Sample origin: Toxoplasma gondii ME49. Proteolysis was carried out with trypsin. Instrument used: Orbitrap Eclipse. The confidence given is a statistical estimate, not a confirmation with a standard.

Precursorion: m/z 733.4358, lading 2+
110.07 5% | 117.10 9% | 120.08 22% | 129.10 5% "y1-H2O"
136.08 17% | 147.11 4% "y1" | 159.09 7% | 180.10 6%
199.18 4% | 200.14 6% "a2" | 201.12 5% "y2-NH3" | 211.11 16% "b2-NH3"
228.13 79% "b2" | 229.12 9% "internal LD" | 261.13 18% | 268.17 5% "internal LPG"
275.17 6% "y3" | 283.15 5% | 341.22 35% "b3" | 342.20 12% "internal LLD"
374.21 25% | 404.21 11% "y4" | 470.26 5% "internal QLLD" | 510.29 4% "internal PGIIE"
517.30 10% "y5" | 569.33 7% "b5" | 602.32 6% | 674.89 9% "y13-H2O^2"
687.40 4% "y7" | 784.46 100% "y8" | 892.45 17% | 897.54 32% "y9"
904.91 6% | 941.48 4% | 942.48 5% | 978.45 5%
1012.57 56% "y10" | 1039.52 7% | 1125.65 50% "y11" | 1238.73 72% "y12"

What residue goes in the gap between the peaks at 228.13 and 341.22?
That is a gap of 113.09, so it matches leucine or isoleucine (L/I) (residue mass 113.08).

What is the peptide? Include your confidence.
VQLLDLPGIIEGAK (confidence 0.99)

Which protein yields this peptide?
Developmentally-regulated GTP-binding protein 1 (TGME49_244310, A0A125YSF2), residues 113 to 126.

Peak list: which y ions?
y1, y3, y4, y5, y7, y8, y9, y10, y11 and y12.

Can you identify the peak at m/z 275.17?
The identity of the m/z 275.17 peak is y3: the last 3 residues (GAK), charge 1+.